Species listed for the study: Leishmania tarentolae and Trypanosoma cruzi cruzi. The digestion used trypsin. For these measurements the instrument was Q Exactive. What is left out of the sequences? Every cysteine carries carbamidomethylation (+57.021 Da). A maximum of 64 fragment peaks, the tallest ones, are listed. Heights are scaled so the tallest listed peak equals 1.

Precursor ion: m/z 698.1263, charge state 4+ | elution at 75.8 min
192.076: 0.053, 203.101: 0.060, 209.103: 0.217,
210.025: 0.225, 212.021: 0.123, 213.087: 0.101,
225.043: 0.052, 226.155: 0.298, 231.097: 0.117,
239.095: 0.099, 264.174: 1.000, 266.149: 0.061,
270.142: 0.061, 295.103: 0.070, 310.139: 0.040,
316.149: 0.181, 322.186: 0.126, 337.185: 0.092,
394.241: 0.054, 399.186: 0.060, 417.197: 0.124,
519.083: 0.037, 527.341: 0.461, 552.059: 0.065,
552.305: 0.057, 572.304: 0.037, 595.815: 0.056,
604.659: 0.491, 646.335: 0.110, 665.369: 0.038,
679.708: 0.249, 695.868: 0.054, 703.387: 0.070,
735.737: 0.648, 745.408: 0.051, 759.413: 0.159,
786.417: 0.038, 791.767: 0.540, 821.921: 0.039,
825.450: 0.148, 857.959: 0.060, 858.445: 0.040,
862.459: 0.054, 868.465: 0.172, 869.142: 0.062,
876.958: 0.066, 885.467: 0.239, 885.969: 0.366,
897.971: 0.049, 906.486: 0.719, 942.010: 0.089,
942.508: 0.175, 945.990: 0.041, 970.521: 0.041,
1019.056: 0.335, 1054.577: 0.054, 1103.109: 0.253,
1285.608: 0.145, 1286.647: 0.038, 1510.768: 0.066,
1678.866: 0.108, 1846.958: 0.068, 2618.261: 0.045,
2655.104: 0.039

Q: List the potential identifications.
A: {"SVETPAPAPKPPQVVTTTTTGSDPRVR": "99%"}

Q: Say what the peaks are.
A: 527.341 (y4) | 264.174 (y4++) | 786.417 (y7) | 595.815 (y11++) | 646.335 (y12++) | 695.868 (y13++) | 745.408 (y14++) | 857.959 (y16++) | 572.304 (y16+++) | 906.486 (y17++) | 604.659 (y17+++) | 1019.056 (y19++) | 679.708 (y19+++) | 1054.577 (y20++) | 703.387 (y20+++) | 1103.109 (y21++) | 735.737 (y21+++) | 759.413 (y22+++) | 791.767 (y23+++) | 825.450 (y24+++) | 868.465 (y25+++) | 316.149 (b3) | 417.197 (b4) | 897.971 (y17-NH3++) | 399.186 (b4-H2O) | 203.101 (int(TT)) | 213.087 (int(DP)) | 226.155 (int(PK)) | 231.097 (int(ET)) | 266.149 (int(PAP)) | 270.142 (int(TPA)) | 337.185 (int(PAPA))